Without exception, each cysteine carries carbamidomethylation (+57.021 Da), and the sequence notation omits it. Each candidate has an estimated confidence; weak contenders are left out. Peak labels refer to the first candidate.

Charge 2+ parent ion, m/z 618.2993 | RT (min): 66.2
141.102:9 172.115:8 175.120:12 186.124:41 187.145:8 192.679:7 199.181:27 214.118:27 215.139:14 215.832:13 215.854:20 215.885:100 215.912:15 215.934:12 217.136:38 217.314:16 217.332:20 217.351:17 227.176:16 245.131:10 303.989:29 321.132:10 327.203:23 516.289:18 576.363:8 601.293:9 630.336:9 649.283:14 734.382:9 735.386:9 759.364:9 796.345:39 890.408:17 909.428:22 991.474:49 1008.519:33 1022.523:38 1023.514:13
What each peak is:
175.120 → y1
217.136 → a2
245.131 → b2
516.289 → y4
630.336 → y5
759.364 → y6
890.408 → y7
991.474 → y8
Interpretation: MITMENPPFR [99%]
Formula: C54H86N14O15S2; Theoretical neutral mass: 1234.5839 Da; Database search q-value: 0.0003; Neutral mass: 1234.584 Da

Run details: The sample was sourced from Danio rerio. The sample: material: photoreceptor outer segments (retina); genotype: bbs1 knockout; time: adult, 5 months; extract: sucrose gradient enriched outer segments. Digestion enzyme: trypsin. Instrument used: Q Exactive HF. Fragmentation used: HCD.